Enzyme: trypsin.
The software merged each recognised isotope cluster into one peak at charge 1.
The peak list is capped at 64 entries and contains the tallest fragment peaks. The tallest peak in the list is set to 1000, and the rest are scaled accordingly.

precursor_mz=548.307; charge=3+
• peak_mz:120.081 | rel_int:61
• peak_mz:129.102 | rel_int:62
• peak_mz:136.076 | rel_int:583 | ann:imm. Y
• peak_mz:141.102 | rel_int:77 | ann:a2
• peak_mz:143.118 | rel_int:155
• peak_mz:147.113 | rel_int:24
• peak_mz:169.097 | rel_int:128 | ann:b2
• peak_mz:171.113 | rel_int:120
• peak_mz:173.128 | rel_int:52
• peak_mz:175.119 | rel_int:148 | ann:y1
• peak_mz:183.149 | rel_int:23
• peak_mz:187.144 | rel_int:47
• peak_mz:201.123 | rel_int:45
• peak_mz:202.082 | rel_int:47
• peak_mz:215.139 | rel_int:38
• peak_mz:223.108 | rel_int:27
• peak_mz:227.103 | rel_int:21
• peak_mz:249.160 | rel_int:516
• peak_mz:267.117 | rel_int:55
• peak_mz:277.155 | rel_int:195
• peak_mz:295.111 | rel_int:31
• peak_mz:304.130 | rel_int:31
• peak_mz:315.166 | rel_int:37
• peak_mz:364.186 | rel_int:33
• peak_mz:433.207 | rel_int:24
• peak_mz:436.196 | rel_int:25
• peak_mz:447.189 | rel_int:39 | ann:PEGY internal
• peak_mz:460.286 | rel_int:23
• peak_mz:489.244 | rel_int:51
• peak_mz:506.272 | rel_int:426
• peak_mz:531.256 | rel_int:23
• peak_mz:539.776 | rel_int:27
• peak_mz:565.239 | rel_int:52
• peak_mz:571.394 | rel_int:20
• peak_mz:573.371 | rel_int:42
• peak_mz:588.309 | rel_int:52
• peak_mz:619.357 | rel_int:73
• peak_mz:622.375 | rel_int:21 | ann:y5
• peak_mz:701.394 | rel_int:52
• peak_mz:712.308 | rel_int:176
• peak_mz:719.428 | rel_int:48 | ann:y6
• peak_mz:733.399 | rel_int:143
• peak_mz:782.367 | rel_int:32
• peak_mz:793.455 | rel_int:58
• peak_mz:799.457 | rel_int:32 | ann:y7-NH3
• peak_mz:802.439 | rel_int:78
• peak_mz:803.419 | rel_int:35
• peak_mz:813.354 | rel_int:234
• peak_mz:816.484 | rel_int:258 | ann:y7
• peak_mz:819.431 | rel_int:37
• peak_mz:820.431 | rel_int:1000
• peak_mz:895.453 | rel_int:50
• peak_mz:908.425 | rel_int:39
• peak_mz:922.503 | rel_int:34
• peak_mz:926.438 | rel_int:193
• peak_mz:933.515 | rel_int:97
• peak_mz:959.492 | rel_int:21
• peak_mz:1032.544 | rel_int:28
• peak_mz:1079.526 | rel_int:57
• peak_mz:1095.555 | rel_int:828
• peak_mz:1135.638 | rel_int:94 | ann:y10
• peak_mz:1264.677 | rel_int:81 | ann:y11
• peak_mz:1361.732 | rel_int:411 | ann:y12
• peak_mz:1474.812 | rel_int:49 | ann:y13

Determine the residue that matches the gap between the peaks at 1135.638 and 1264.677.
Observed 129.039, residue mass 129.043, matched to glutamate (E).

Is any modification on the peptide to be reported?
None.

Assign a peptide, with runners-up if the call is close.
APLPEGYVPPPPRPR, probability 0.99

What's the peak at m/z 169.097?
Peak at m/z 169.097, assigned b2: the first 2 residues (AP), charge 1+.

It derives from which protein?
HMG-Y-related protein A (LOC104223683, A0A1U7W8C1, Nicotiana sylvestris), residues 108 to 122 (shared; other genes: 1).

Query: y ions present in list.
y1, y5, y6, y7, y10, y11, y12 and y13.